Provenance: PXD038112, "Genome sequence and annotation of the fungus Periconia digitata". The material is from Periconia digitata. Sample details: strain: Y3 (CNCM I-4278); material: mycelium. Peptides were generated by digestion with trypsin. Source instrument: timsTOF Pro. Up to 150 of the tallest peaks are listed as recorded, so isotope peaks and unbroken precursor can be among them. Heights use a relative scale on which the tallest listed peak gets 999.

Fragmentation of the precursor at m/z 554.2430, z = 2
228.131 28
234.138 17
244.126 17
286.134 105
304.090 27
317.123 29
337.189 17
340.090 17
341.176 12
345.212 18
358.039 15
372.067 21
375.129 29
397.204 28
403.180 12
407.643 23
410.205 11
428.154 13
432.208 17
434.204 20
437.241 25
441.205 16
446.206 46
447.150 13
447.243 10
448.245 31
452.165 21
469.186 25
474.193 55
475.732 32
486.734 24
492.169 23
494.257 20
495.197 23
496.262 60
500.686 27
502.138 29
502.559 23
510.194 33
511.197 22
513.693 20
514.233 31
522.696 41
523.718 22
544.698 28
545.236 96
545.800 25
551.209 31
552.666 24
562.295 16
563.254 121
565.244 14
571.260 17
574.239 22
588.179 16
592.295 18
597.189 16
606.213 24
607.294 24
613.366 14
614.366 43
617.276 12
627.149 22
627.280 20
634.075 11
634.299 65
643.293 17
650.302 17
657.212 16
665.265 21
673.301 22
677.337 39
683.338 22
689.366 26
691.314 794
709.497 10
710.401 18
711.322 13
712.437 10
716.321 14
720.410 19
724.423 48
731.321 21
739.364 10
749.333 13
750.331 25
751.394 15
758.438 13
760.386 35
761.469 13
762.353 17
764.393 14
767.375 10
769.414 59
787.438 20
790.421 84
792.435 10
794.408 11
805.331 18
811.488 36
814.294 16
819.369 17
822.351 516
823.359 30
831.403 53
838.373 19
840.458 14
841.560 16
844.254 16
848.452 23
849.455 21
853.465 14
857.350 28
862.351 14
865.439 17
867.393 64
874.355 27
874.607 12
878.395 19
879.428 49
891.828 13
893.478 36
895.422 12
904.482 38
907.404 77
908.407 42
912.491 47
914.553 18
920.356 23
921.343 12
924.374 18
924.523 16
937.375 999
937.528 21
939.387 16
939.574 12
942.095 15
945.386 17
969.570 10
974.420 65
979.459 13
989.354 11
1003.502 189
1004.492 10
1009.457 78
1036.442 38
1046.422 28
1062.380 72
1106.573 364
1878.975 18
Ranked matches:
- AVDMGAMQER	very strong
Calculated mass: 1106.4849 Da; Precursor mass error: -12.1 ppm; Intensity explained: 45%; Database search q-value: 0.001; Source protein: ATP synthase subunit beta (PDIGIT_LOCUS4140, A0A9W4U8R2); Position in protein: 322-331; Observed mass: 1106.471 Da; Order not fixed by the main ion series: Q8-R10
What each peak is:
286.134: b3
304.090: int DMG
375.129: int DMGA
432.208: y3
469.186: y8++
474.193: b5
545.236: b6
563.254: y4
634.299: y5
673.301: y6-H2O
691.314: y6
805.331: y7-NH3
822.351: y7
823.359: y7 13C
920.356: y8-NH3
937.375: y8
1036.442: y9